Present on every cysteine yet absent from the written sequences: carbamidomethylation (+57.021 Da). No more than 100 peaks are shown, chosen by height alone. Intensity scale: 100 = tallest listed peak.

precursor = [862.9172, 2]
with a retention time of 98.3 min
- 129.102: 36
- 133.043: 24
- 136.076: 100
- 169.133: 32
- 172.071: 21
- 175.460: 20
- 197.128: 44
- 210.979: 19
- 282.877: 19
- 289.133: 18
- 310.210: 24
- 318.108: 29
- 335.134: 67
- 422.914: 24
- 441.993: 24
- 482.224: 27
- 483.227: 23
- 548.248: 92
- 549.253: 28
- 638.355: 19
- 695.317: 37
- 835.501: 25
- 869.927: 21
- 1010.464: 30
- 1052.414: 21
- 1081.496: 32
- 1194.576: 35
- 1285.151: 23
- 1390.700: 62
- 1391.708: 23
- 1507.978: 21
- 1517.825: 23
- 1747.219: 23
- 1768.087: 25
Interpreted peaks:
m/z 548.25: y5+
m/z 695.32: y6+
m/z 1010.46: y9+
m/z 1081.50: y10+
m/z 1194.58: y11+
m/z 1390.70: y13+
m/z 172.07: b2+
m/z 335.13: b3+
m/z 129.10: y1-H2O+
m/z 289.13: y2-H2O+
m/z 318.11: b3-NH3+
m/z 169.13: PV-CO internal
m/z 197.13: PV internal
m/z 310.21: PVI internal
m/z 133.04: imm(C(cam))
m/z 136.08: imm(Y)
m/z 549.25: y5+ M+1
m/z 1391.71: y13+ M+1
Putative IDs:
1) NGYPVIATDVFPGSCK (prob. 0.90)
Precursor error: -2.4 ppm; Share of listed intensity explained: 67%; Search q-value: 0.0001; Source protein: 3-hydroxyisobutyrate dehydrogenase (hibadha, A0A671Y5D6); Residues whose order the peaks leave open: N1-G2, P4-V5, T8-V10, P12-K16

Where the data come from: The sample material stems from Sparus aurata. Conditions of this sample: material: skin mucus; treatment: hypoxia. Proteins were subjected to digestion with trypsin. Instrument | Q Exactive.